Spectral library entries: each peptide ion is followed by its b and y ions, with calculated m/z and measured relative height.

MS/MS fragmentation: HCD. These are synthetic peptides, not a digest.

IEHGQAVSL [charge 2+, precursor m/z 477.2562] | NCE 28
219.134 / 100 = y2 | 636.310 / 71 = b6 | 735.378 / 69 = b7 | 132.102 / 33 = y1 | 822.410 / 16 = b8 | 565.273 / 14 = b5 | 411.709 / 8 = b8++ | 380.193 / 8 = b3 | 318.659 / 4 = b6++ | 437.214 / 3 = b4 |
368.193 / 2 = b7++ | 318.202 / 2 = y3 | 110.071 / 1 = imm(H) | 356.193 / 1 = y7++ | 840.421 / 1 = y8 | 243.134 / 1 = b2 | 283.140 / 1 = b5++ | 711.378 / 1 = y7

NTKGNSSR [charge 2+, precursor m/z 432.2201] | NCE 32
520.247 / 100 = y5 | 648.342 / 47 = y6 | 324.675 / 24 = y6++ | 375.199 / 18 = y7++ | 175.119 / 10 = y1 | 463.226 / 8 = y4 | 216.098 / 8 = b2 | 749.390 / 7 = y7 | 349.183 / 4 = y3 | 262.151 / 1 = y2 |
401.214 / 1 = b4

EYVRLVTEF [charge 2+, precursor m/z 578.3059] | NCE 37
166.086 / 100 = y1 | 990.525 / 29 = b8 | 548.283 / 27 = b4 | 760.435 / 22 = b6 | 661.367 / 21 = b5 | 863.499 / 21 = y7 | 861.483 / 20 = b7 | 764.430 / 13 = y6 | 293.113 / 9 = b2 | 1026.562 / 3 = y8 |
295.129 / 3 = y2

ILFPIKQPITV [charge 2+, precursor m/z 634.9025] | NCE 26
895.561 / 100 = y8 | 227.175 / 86 = b2 | 521.818 / 56 = y9++ | 448.284 / 43 = y8++ | 219.134 / 41 = y2 | 1042.630 / 33 = y9 | 1050.671 / 29 = b9 | 374.244 / 21 = b3 | 840.534 / 17 = b7 | 469.297 / 9 = b8++ |
685.424 / 9 = y6 | 429.271 / 8 = y4 | 798.508 / 6 = y7 | 576.363 / 5 = b10++ | 557.329 / 4 = y5 | 118.086 / 3 = y1 | 525.839 / 3 = b9++ | 712.476 / 3 = b6 | 420.771 / 3 = b7++ | 1151.719 / 2 = b10 |
471.297 / 2 = b4 | 1155.714 / 2 = y10 | 584.381 / 2 = b5 | 937.587 / 1 = b8

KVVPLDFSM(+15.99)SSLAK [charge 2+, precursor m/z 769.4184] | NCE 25
1211.598 / 100 = y11 | 327.239 / 65 = b3 | 655.837 / 28 = y12++ | 606.302 / 20 = y11++ | 1310.666 / 13 = y12 | 886.434 / 11 = y8 | 652.403 / 9 = b6 | 228.171 / 8 = b2 | 1001.461 / 7 = y9 | 218.150 / 6 = y2 |
147.113 / 5 = y1 | 1409.734 / 4 = y13 | 739.365 / 4 = y7 | 1114.545 / 3 = y10 | 1391.724 / 3 = b13 | 537.376 / 2 = b5 | 1320.687 / 2 = b12 | 696.366 / 2 = b13++ | 505.298 / 2 = y5 | 1207.603 / 2 = b11 |
331.234 / 2 = y3 | 424.292 / 1 = b4 | 1033.539 / 1 = b9 | 418.266 / 1 = y4 | 660.847 / 1 = b12++ | 1120.571 / 1 = b10 | 705.371 / 1 = y13++

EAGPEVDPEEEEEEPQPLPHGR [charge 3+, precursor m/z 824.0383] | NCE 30
676.389 / 100 = y6 | 466.252 / 81 = y4 | 901.500 / 77 = y8 | 886.908 / 30 = y15++ | 451.254 / 25 = y8++ | 1030.543 / 13 = y9 | 232.140 / 12 = y2 | 944.421 / 10 = y16++ | 338.698 / 9 = y6++ | 233.630 / 8 = y4++ |
1159.585 / 7 = y10 | 804.448 / 7 = y7 | 993.956 / 6 = y17++ | 1288.628 / 5 = y11 | 355.161 / 5 = b4 | 369.199 / 5 = y3 | 579.336 / 5 = y5 | 201.087 / 5 = b2 | 1417.671 / 5 = y12 | 583.272 / 4 = b6 |
175.119 / 4 = y1 | 1107.003 / 4 = y19++ | 1135.514 / 4 = y20++ | 698.299 / 3 = b7 | 1058.477 / 3 = y18++ | 1053.437 / 3 = b10 | 484.204 / 3 = b5 | 1182.480 / 3 = b11 | 1311.522 / 2 = b12 | 773.860 / 2 = y13++ |
924.395 / 2 = b9 | 258.108 / 2 = b3 | 1546.713 / 2 = y13 | 644.818 / 2 = y11++ | 1569.608 / 2 = b14 | 1440.565 / 1 = b13

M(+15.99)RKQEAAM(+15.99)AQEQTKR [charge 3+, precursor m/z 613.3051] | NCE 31
860.458 / 100 = y7 | 789.421 / 88 = y6 | 661.363 / 87 = y5 | 532.320 / 58 = y4 | 175.119 / 56 = y1 | 416.211 / 43 = b7++ | 504.251 / 36 = y8++ | 525.247 / 35 = b9++ | 430.733 / 34 = y7++ | 489.728 / 33 = b8++ |
380.692 / 31 = b6++ | 1007.494 / 26 = y8 | 831.414 / 26 = b7 | 589.276 / 25 = b10++ | 539.769 / 23 = y9++ | 575.288 / 22 = y10++ | 689.340 / 22 = b5 | 760.377 / 20 = b6 | 404.262 / 20 = y3 | 832.398 / 17 = b14++ |
1078.531 / 16 = y9 | 653.798 / 14 = b11++ | 560.297 / 10 = b4

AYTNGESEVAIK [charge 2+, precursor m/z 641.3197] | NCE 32
1047.532 / 100 = y10 | 832.441 / 80 = y8 | 235.108 / 74 = b2 | 946.484 / 71 = y9 | 646.377 / 53 = y6 | 147.113 / 39 = y1 | 331.234 / 37 = y3 | 336.155 / 24 = b3 | 430.302 / 22 = y4 | 260.197 / 18 = y2 |
775.420 / 18 = y7 | 559.345 / 11 = y5 | 524.269 / 7 = y10++ | 473.746 / 3 = y9++ | 605.801 / 2 = y11++ | 636.262 / 2 = b6

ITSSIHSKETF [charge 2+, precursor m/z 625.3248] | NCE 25
542.785 / 100 = b10++ | 748.362 / 67 = y6 | 518.259 / 65 = y9++ | 568.783 / 56 = y10++ | 166.086 / 40 = y1 | 267.134 / 39 = y2 | 1035.510 / 38 = y9 | 215.139 / 33 = b2 | 983.516 / 26 = b9 | 611.304 / 22 = y5 |
948.479 / 21 = y8 | 492.261 / 14 = b9++